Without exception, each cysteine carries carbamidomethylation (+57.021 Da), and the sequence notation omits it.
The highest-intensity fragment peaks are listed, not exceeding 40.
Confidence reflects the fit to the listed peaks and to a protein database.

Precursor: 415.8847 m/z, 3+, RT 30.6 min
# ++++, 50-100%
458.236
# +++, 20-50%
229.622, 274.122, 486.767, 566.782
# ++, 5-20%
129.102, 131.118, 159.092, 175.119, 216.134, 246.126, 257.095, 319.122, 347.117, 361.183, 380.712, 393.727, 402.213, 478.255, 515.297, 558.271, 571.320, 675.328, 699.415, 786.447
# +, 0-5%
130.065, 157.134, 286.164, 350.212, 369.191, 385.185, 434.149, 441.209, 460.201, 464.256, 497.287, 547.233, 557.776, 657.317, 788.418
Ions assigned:
175.119,y1 +R
361.183,y3 +AD
458.236,y4 +P
229.622,y4++
571.320,y5 +L
286.164,y5++
699.415,y6 +K
350.212,y6++
786.447,y7 +S
393.727,y7++
486.767,y8++ +W
566.782,y9++ +C
274.122,b2 +LC
460.201,b3 +W
547.233,b4 +S
675.328,b5 +K
788.418,b6 +L
441.209,y4-NH3
478.255,y8-NH3++
557.776,y9-H2O++
558.271,y9-NH3++
657.317,b5-H2O
246.126,a2
216.134,internal SK
319.122,internal CW-CO
347.117,internal CW
402.213,internal WSK
434.149,internal CWS
515.297,internal WSKL
159.092,immonium W
Putative IDs:
1) LCWSKLPADR (prob. 99%)
Modifications: only the fixed ones | Molecular formula: C55H88N16O15S | Precursor error: -1.0 ppm | Neutral mass: 1244.632 Da | Order not shown by the fragments: A8-D9

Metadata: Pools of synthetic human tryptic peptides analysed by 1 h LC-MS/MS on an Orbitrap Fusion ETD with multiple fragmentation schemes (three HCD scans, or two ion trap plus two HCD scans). The sample: run type: standard. The method of fragmentation was HCD. These are synthetic peptides, not a digest.